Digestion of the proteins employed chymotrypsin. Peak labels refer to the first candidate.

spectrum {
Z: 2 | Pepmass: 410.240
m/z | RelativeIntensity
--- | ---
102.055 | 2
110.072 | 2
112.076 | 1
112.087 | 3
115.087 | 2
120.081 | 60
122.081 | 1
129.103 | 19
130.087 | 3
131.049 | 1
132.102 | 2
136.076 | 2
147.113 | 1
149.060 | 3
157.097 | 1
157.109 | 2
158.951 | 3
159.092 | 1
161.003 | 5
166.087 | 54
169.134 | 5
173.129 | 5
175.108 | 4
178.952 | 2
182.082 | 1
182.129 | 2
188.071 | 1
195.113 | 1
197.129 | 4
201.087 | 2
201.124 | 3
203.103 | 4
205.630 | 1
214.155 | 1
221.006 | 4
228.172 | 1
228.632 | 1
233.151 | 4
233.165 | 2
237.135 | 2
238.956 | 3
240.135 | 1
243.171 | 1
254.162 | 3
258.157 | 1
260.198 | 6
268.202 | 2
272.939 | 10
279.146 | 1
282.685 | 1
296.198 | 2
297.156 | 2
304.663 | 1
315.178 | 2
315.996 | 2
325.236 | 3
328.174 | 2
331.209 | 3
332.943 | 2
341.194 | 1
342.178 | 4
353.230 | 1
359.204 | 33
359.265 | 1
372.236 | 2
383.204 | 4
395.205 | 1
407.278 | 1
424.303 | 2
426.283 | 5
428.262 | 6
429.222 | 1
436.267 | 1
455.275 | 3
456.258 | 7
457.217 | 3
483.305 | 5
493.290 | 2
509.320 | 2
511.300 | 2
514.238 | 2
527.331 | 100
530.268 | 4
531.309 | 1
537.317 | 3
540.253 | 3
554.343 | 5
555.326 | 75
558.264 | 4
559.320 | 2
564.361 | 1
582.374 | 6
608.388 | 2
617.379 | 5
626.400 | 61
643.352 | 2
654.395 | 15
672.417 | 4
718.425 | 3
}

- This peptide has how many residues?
  7 residues.

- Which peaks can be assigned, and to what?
  166.087,y_1
617.379,y_5
718.425,y_6
203.103,b_2
359.204,b_3
456.258,b_4
228.632,b_4^2
555.326,b_5
654.395,b_6
341.194,b_3-18
342.178,b_3-17
537.317,b_5-18
175.108,a_2
331.209,a_3
428.262,a_4
527.331,a_5
626.400,a_6
169.134,PV-28 internal
197.129,PV internal
254.162,RP internal
258.157,TR internal
296.198,PVV internal
353.230,RPV internal
112.087,immonium R-17
120.081,immonium F

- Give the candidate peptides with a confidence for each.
  TTRPVVF (99%)

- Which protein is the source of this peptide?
  Vitellogenin-1 (vit-1, P55155), residues 941 to 947; it is shared, with other genes numbering 1.

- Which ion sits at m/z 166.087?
  Peak m/z 166.087 -> y_1: the last residue (F), charge 1+.

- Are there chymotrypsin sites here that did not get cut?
  Missed cleavages: none.

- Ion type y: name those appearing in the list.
  y1, y5 and y6.